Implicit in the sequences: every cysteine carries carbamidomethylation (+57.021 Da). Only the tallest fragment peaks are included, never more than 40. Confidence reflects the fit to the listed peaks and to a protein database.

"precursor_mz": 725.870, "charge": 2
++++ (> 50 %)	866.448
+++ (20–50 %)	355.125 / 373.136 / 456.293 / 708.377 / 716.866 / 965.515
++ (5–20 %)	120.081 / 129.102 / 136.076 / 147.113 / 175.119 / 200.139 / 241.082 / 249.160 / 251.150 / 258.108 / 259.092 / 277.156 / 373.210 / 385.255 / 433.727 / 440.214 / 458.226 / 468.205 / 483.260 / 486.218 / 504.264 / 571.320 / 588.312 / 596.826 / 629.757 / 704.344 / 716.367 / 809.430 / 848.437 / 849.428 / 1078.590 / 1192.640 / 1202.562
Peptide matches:
  Q(deam)ENLVGTHDAPIR (99%)
Elemental formula: C61H99N19O22
Calculated monoisotopic mass: 1449.7212 Da
Share of listed intensity explained: 77%
Backbone bonds with an ion: 10 of 12
From protein: Mitotic checkpoint protein BUB3 (BUB3, O43684)
Location: 88-100
Organism: Homo sapiens
Measured neutral mass: 1449.725 Da
Ion assignments: 866.45 (y8), 965.52 (y9), 456.29 (y4), 355.13 (b3-H2O), 716.87 (p-H2O^2), 373.14 (b3), 708.38 (y6), 175.12 (y1), 486.22 (b4), 809.43 (y7), 385.26 (y3), 241.08 (b2-H2O), 571.32 (y5), 468.21 (b4-H2O), 596.83 (y11^2), 259.09 (b2), 458.23 (a4), 1078.59 (y10), 433.73 (y8^2), 483.26 (y9^2), 849.43 (y8-NH3), 588.31 (y11-NH3^2), 1192.64 (y11), 848.44 (y8-H2O)

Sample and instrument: The sample was sourced from Homo sapiens. Method used for fragmentation: HCD.